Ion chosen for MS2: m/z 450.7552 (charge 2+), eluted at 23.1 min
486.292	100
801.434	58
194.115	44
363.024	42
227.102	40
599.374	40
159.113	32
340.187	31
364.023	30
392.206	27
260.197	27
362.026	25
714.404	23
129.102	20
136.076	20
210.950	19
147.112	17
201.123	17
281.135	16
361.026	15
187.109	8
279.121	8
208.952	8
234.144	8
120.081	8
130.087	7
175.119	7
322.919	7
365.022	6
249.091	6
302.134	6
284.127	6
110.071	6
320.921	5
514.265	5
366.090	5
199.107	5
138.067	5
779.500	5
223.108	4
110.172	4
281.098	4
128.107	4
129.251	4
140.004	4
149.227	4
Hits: {"VSDIPEIK": 0.99}
Elemental formula: C40H69N9O14
Monoisotopic mass: 899.4964 Da
Precursor mass error: -0.6 ppm
Share of listed intensity explained: 53%
Backbone bonds with an ion: 6 of 7
Protein's organism: Clostridioides difficile
Neutral mass: 899.496 Da
Order taken from the database: P5-E6
Peaks accounted for:
129.102  y1-H2O
130.087  y1-NH3
147.112  y1
159.113  a2
187.109  b2
199.107  internal PE-CO
227.102  internal PE
260.197  y2
284.127  b3-H2O
302.134  b3
340.187  internal IPE
486.292  y4
599.374  y5
714.404  y6
801.434  y7

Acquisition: Biological source: Clostridioides difficile 630. The study follows the proteome of Clostridioides difficile 630Δerm adapting to a sublethal dose of the antimicrobial peptide nisin. Cultures in three biological replicates were sampled before treatment and 90 and 180 min after nisin addition. Cytosolic and membrane-enriched fractions were analysed separately by gel-based LC-MS/MS. Conditions of this sample: strain: 630Δerm; genotype: wild type; material: cells; medium: brain heart infusion; treatment: none (control, before nisin); time: 0 min; extract: membrane fraction; method: Q Exactive, top10 DDA. The digestion used trypsin. Acquired with HCD fragmentation.